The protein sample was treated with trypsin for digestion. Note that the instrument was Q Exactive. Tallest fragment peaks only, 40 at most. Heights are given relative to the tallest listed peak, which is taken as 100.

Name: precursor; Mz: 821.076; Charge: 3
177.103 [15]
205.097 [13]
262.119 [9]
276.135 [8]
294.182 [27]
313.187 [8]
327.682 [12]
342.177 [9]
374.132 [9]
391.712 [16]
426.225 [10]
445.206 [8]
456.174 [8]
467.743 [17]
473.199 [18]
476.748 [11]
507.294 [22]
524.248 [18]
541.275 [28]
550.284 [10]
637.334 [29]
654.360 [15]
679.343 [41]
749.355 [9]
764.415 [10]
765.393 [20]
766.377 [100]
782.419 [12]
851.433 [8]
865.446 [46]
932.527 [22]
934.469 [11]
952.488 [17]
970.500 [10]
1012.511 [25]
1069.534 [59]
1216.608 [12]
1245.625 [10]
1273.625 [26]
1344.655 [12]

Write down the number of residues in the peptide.
A total of 23 residues.

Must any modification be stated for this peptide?
Nope.

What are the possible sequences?
QAINNLQSTFAGFGFVSGDNVFK [0.99]

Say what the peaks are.
177.10 = internal GF-CO, 205.10 = internal GF, 262.12 = internal GFG, 276.14 = internal FAG, 294.18 = y2, 313.19 = b3, 342.18 = internal INN, 374.13 = internal SGDN, 507.29 = y4, 524.25 = b5-NH3, 541.28 = b5, 637.33 = b6-NH3, 654.36 = b6, 679.34 = y6, 749.36 = y7-NH3, 764.42 = b7-H2O, 765.39 = b7-NH3, 766.38 = y7, 782.42 = b7, 851.43 = b8-H2O, 865.45 = y8, 952.49 = b9-H2O, 970.50 = b9, 1012.51 = y9, 1069.53 = y10, 1216.61 = y11, 1245.63 = b12, 1273.63 = y12, 1344.66 = y13